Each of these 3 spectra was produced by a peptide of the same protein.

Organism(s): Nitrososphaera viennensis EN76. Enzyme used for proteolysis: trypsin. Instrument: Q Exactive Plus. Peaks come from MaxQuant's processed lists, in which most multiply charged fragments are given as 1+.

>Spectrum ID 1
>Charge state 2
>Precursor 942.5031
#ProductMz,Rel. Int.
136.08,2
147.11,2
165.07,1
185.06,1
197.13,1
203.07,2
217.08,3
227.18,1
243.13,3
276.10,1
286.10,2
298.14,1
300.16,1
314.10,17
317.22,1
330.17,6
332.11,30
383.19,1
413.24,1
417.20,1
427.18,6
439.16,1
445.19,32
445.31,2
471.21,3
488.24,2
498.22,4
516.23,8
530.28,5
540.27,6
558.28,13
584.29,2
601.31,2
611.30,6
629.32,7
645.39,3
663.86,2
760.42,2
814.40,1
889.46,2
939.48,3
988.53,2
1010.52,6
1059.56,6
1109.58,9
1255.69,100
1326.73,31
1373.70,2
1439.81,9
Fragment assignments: y1 +K = 147.11, y3 +AV = 317.22, y4 +K = 445.31, y6 +AE = 645.39, y7 +D = 760.42, y8 +E = 889.46, y9 +V = 988.53, y10 +A = 1059.56, y10^2 = 530.28, y12 +PV = 1255.69, y13 +A = 1326.73, y13^2 = 663.86, y14 +L = 1439.81, b2 +DS = 203.07, b3 +E = 332.11, b4 +L = 445.19, b5 +L = 558.28, b6 +A = 629.32, b2-H2O = 185.06, b3-H2O = 314.10, b4-H2O = 427.18, b5-H2O = 540.27, b6-H2O = 611.30, a4 = 417.20, internal PV = 197.13, internal SE = 217.08, internal LL = 227.18, internal EL = 243.13, internal AVE = 300.16, internal SEL = 330.17
Candidate peptides:
1. DSELLAPVAVEDAEKAVK | almost certain, 99%

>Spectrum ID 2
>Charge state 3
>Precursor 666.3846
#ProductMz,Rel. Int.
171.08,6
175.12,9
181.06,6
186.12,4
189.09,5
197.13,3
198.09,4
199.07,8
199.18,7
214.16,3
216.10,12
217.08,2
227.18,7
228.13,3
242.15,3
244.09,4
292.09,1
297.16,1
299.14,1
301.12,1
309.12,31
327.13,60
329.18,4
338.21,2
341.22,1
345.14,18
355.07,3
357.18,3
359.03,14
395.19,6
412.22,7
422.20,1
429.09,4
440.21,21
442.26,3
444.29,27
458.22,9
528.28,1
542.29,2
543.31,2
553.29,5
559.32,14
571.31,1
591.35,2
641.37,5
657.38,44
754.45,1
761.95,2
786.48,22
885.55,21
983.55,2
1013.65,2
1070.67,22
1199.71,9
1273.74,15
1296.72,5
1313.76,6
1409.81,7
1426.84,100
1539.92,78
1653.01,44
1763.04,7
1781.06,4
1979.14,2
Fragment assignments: y1 +R = 175.12, y4 +GIV = 444.29, y5 +D = 559.32, y7 +KV = 786.48, y8 +V = 885.55, y9 +K = 1013.65, y10 +G = 1070.67, y11 +E = 1199.71, y12 +N = 1313.76, y12^2 = 657.38, y13 +L = 1426.84, y14 +I = 1539.92, y15 +L = 1653.01, y16 +Q = 1781.06, b2 +ES = 217.08, b3 +Q = 345.14, b4 +L = 458.22, b5 +I = 571.31, y5-NH3 = 542.29, y6-NH3 = 641.37, y11-H2O^2 = 591.35, y12-NH3 = 1296.72, y13-NH3 = 1409.81, y14-NH3^2 = 761.95, y16-H2O = 1763.04, b2-H2O = 199.07, b3-H2O = 327.13, b4-H2O = 440.21, b5-H2O = 553.29, a2 = 189.09, a5 = 543.31, internal GK = 186.12, internal SQ-H2O = 198.09, internal LI-CO = 199.18, internal QL-CO = 214.16, internal SQ = 216.10, internal LI = 227.18, internal LN = 228.13, internal QL = 242.15, internal NE = 244.09, internal NEG = 301.12, internal SQL = 329.18, internal ILN = 341.22, internal LNE = 357.18, internal SQLI = 442.26
Candidate peptides:
1. ESQLILNEGKVKVDGIVR | almost certain, 99%

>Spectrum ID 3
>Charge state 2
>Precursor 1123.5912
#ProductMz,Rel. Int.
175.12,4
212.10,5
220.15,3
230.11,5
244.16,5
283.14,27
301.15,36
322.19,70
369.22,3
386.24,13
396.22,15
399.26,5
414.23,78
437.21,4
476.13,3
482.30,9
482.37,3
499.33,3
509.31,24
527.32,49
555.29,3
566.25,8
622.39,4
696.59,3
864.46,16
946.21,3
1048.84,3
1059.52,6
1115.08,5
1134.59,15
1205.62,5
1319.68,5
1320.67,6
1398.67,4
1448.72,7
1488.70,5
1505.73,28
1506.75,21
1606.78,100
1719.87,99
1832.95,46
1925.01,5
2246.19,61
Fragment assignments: y1 +R = 175.12, y2 +F = 322.19, y3 +D = 437.21, y4 +E = 566.25, y7 +GKI = 864.46, y10 +GNV = 1134.59, y11 +A = 1205.62, y12 +N = 1319.68, y13 +E = 1448.72, y14 +G = 1505.73, y15 +T = 1606.78, y16 +I = 1719.87, y17 +I = 1832.95, b3 +GAT = 230.11, b4 +A = 301.15, b5 +L = 414.23, b6 +I = 527.32, b20 = 1925.01, y14-NH3 = 1488.70, b3-H2O = 212.10, b4-H2O = 283.14, b5-H2O = 396.22, b6-H2O = 509.31, b7-H2O = 622.39, a5 = 386.24, precursor-NH3^2 = 1115.08, precursor = 2246.19
Candidate peptides:
1. GATALIITGENAGNVGKIEDFR | almost certain, 99%

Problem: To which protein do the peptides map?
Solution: Small ribosomal subunit protein eS4 (rps4e, A0A060HNA0).

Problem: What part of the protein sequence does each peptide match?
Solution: ESQLILNEGKVKVDGIVR (61-78), DSELLAPVAVEDAEKAVK (105-122), GATALIITGENAGNVGKIEDFR (177-198).

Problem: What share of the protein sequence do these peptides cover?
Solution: They account for 58 of the protein's 237 residues (24%).